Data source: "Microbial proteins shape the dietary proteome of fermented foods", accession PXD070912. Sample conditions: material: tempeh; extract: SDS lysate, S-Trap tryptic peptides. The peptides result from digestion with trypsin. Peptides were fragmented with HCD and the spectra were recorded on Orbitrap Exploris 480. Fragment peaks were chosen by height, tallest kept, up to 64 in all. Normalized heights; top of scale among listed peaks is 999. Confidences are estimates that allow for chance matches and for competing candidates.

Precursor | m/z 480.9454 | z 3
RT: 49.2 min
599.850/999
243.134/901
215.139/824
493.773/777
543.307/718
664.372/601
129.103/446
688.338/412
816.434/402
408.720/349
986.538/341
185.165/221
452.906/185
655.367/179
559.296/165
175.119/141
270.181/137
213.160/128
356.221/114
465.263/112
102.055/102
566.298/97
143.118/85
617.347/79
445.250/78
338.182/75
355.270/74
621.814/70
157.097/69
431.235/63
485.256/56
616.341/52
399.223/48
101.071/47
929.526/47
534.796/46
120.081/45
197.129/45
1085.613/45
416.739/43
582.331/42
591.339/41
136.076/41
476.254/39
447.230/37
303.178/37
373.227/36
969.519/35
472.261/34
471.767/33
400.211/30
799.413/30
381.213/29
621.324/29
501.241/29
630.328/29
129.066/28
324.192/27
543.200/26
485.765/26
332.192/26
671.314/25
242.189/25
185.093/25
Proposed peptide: IELVGIKEQQQR
Match confidence: very high, 99%
Close rivals: none found
Calculated mass: 1439.8096 Da | Precursor error: +3.3 ppm | Explained intensity: 86% | Bond coverage: 11 of 11 | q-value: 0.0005 | Observed mass: 1439.814 Da | Termini: one end was not made by the enzyme
What each peak is:
imm. Q	101.071
imm. E	102.055
VG-CO internal	129.103
VG internal	157.097
y1	175.119
LV-CO internal	185.165
LV internal	213.160
a2	215.139
IK internal	242.189
b2	243.134
LVG internal	270.181
y2	303.178
b3	356.221
ELVG internal	399.223
y6-NH3^2	400.211
y6^2	408.720
y3	431.235
y7^2	465.263
y8-NH3^2	485.256
y8^2	493.773
y9-NH3^2	534.796
y9^2	543.307
y4	559.296
y10-NH3^2	591.339
y10^2	599.850
y11-H2O^2	655.367
y11^2	664.372
y5-NH3	671.314
y5	688.338
y6-NH3	799.413
y6	816.434
y7	929.526
y8-NH3	969.519
y8	986.538
y9	1085.613